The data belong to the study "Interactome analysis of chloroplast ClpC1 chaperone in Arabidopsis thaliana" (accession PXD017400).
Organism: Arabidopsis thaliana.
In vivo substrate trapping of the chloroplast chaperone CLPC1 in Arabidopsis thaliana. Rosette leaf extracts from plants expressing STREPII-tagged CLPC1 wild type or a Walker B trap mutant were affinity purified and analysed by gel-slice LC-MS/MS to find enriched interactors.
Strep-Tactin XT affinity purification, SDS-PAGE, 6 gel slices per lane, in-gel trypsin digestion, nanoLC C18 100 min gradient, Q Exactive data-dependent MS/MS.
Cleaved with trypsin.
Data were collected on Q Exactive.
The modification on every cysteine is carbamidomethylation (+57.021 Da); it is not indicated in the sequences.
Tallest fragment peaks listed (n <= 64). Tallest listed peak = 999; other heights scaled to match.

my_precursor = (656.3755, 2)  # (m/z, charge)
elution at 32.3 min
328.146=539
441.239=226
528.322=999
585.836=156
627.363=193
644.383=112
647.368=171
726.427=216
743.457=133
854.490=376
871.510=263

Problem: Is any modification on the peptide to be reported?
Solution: Affirmative: acetylation on the N-terminus.

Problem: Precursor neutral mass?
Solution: In daltons, 1310.736, from (m/z − 1.00728) × 2.

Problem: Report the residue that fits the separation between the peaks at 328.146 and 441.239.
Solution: For a gap of 113.093, the match is leucine or isoleucine (L/I), with residue mass 113.084.

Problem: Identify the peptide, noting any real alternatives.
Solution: (ac)-VDAIQVAELRR
Estimated confidence: 99%

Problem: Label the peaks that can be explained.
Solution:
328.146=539 [b_3]
441.239=226 [b_4]
528.322=999 [y_9^2]
585.836=156 [y_10^2]
627.363=193 [y_5-NH3]
644.383=112 [y_5]
647.368=171 [p-H2O^2]
726.427=216 [y_6-NH3]
743.457=133 [y_6]
854.490=376 [y_7-NH3]
871.510=263 [y_7]

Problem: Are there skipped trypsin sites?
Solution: Yes, 1; the enzyme did not cut after R10.